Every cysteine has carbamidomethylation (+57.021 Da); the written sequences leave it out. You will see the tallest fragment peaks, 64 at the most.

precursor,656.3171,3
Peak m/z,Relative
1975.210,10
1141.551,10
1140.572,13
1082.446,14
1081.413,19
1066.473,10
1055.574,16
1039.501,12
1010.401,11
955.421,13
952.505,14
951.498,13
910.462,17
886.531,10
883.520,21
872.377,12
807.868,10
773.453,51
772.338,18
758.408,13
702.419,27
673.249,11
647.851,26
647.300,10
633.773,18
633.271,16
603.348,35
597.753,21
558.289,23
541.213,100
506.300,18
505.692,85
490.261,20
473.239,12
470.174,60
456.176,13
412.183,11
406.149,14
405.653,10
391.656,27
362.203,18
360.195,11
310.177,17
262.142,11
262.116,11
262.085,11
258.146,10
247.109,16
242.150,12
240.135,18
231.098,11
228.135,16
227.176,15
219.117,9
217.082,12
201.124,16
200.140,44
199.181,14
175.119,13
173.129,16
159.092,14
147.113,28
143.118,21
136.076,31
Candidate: (-17.03)-QYCHTHEAALAVIQSQK
Conf.: probable, 90%
Could also be: n/a
Chemical formula: C85H131N25O27S
Calculated mass: 1965.9367 Da
Precursor mass error: -3.7 ppm
Matched intensity: 53%
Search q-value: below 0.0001
From protein: C-type lectin domain family 2 member L (Clec2l, P0C7M9)
Location: 123-139
Labelled peaks:
147.11,y1
362.20,y3
490.26,y4
603.35,y5
702.42,y6
773.45,y7
886.53,y8
647.85,y12++
673.25,b5
405.65,b6++
470.17,b7++
505.69,b8++
1081.41,b9
541.21,b9++
597.75,b10++
633.27,b11++
258.15,y2-NH3
473.24,y4-NH3
506.30,y10-NH3++
758.41,y14-NH3++
247.11,a2
242.15,int(IQ)
136.08,immonium Y
633.77,b11++ 13C

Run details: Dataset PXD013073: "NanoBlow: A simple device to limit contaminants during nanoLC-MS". The sample was sourced from Mus musculus. Protease used: trypsin. Instrument = Q Exactive; fragmentation = HCD.